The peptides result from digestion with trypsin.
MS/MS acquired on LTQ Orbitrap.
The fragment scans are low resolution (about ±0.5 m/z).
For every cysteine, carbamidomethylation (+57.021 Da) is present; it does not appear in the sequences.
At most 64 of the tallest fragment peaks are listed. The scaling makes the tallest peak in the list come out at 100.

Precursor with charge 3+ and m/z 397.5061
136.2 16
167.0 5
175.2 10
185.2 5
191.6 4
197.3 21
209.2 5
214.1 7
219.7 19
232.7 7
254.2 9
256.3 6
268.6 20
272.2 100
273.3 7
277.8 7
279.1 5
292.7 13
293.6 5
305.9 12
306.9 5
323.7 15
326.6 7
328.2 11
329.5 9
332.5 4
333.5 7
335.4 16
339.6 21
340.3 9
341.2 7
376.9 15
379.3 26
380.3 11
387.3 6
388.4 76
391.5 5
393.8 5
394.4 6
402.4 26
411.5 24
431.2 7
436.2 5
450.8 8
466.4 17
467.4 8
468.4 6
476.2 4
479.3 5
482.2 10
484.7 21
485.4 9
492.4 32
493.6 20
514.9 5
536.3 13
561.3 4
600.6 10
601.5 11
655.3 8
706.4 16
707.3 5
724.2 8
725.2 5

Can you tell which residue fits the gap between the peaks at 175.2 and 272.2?
gap=97.0; residue=proline (P); residue mass=97.1

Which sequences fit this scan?
GRYDYS[+79.9663]PPR
Assignment confidence: 0.90

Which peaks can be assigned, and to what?
136.2 = immonium Y, 175.2 = y1, 214.1 = b2, 219.7 = y4-H3PO4^2, 254.2 = y2-H2O, 268.6 = y4^2, 272.2 = y2, 328.2 = b5^2, 411.5 = b7-H3PO4^2 or b6^2, 492.4 = b4, 536.3 = y4, 655.3 = b5

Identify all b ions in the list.
b2, b4 and b5.

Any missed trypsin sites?
1, namely after R2.

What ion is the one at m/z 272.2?
m/z 272.2 is identified as y2, representing the last 2 residues (PR), charge 1+.

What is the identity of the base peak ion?
The peak at m/z 272.2 is assigned to y2, which represents the last 2 residues (PR), charge 1+.